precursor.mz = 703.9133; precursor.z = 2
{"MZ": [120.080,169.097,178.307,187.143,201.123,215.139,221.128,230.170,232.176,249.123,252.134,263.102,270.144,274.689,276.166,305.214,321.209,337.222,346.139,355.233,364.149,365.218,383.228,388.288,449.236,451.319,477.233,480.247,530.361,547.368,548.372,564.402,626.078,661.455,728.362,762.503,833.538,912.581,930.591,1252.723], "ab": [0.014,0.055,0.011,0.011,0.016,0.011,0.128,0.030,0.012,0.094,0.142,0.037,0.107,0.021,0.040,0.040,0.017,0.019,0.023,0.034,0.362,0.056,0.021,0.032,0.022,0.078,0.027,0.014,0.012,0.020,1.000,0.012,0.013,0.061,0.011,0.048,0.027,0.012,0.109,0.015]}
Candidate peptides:
1. TFDLPATIPK(tmtpro) (confidence 0.99)
Precursor mass error: -1.5 ppm
Explained intensity: 87%
From protein: Intercellular adhesion molecule 1 (Icam1, P13597)
What each peak is: {"y_1": 451.319, "y_2": 548.372, "y_3": 661.455, "y_4": 762.503, "y_5": 833.538, "y_6": 930.591, "b_2": 249.123, "b_3": 364.149, "b_4": 477.233, "y_2-H2O": 530.361, "y_6-H2O": 912.581, "b_3-H2O": 346.139, "b_7-H2O": 728.362, "a_2": 221.128, "a_4": 449.236, "internal-PA": 169.097, "internal-TI-CO": 187.143, "internal-TI": 215.139, "internal-PAT-H2O": 252.134, "internal-FD": 263.102, "internal-PAT": 270.144, "internal-LPAT": 383.228, "imm. F": 120.080, "tag ion": 305.214}

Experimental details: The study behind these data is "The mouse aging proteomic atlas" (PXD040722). Species: Mus musculus. Recorded for this sample: strain: C57BL/6J; genotype: wild type; mixed in run: ages 6, 15, 24 and 30 months. The peptides result from digestion with trypsin. Spectra were acquired on Orbitrap Fusion Lumos.